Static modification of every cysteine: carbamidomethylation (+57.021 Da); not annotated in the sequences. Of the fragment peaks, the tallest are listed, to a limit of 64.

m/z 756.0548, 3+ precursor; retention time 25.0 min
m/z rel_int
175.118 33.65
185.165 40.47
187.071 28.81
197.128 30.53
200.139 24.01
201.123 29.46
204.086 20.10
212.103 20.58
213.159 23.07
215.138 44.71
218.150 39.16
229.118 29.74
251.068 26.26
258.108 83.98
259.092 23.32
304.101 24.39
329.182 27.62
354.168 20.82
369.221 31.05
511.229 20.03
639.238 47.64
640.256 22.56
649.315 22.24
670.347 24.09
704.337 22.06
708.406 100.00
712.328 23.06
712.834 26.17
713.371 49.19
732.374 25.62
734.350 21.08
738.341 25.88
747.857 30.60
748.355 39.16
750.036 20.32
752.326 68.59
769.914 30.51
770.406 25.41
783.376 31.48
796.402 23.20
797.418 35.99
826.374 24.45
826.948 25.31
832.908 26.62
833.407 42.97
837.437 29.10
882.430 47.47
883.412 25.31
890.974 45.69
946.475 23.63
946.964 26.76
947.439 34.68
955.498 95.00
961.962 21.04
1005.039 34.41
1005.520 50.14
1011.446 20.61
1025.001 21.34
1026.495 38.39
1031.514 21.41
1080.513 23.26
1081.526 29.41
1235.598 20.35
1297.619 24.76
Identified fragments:
- y2-18, 200.139
- y2-17, 201.123
- y2, 218.150
- b3, 258.108
- y3-18, 329.182
- y11^2, 649.315
- y12^2, 713.371
- y19^3, 732.374
- b13-17^2, 738.341
- y13^2, 769.914
- b14^2, 796.402
- y15^2, 890.974
- y16^2, 955.498
- y17^2, 1005.039
- b18^2, 1025.001
- b10-17, 1081.526
- y11, 1297.619
Call: AGEVEELIKEHEQVKAEEAK
Posterior probability: 90%
Modified residues: none
Theoretical neutral mass: 2265.1489 Da
Share of listed intensity explained: 30%
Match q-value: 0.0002
Order taken from the database: G2-E3, E6-L7, E10-V14, K15-E18, A19-K20

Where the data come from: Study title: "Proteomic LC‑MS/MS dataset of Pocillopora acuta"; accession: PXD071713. Species sampled: Pocillopora acuta. Sample details: material: whole larvae (pool of 10); time: stage 4 settler. The proteins underwent trypsin digestion. Instrument = Q Exactive HF; fragmentation = HCD.